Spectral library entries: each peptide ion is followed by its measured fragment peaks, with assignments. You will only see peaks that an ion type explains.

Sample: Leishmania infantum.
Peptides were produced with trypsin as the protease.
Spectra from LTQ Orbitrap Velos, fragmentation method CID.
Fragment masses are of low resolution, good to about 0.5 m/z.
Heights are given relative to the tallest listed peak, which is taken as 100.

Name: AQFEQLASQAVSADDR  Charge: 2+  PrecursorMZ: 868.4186
290.28[9] [y2]
405.20[11] [y3]
476.34[10] [y4 or b4]
563.21[100] [y5]
564.25[19] [y5 iso1]
662.34[34] [y6]
663.40[7] [y6 iso1]
700.34[12] [b6-17]
717.33[17] [b6]
733.37[35] [y7]
734.47[13] [y7 iso1]
760.45[6] [a7]
788.55[16] [b7]
789.63[9] [b7 iso1]
859.50[34] [prec-18(2+)]
948.50[43] [y9]
949.57[19] [y9 iso1]
1003.60[16] [b9]
1019.55[38] [y10]
1020.63[20] [y10 iso1]
1074.59[30] [b10]
1075.48[8] [b10 iso1]
1132.74[17] [y11]
1155.71[9] [b11-18]
1156.71[15] [b11-17]
1157.69[10] [b11-17 iso1]
1173.62[82] [b11]
1174.61[43] [b11 iso1]
1260.69[19] [y12 or b12]
1313.75[11] [b13-18]
1331.73[10] [b13]
1389.72[8] [y13]
1390.63[6] [y13 iso1]
1446.70[7] [b14]
Confidence: 0.99

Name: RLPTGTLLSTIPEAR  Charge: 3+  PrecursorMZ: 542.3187
426.96[18] [b8(2+)]
470.40[11] [b9(2+)]
472.33[61] [y4]
473.35[11] [y4 iso1]
511.99[17] [b10-18(2+)]
525.25[13] [b5]
568.59[100] [b11-18(2+)]
577.57[61] [b11(2+)]
686.35[6] [y6]
Confidence: 0.90

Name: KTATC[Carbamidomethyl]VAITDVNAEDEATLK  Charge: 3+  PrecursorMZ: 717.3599
531.47[12] [b10(2+)]
545.24[12] [y10(2+) or b5-17]
561.42[5] [y5]
602.98[6] [y11(2+)]
637.78[10] [b12(2+)]
653.39[14] [y12(2+)]
661.40[8] [b6]
664.52[100] [b13-18(2+)]
673.41[21] [b13(2+)]
732.53[8] [b7]
805.44[16] [y7]
845.54[13] [b8]
876.54[10] [y8]
877.55[6] [y8 iso1]
895.37[11] [b17(2+)]
946.41[13] [b9 or b18(2+)]
990.50[31] [y9]
991.57[14] [y9 iso1]
1089.65[5] [y10]
Confidence: 0.99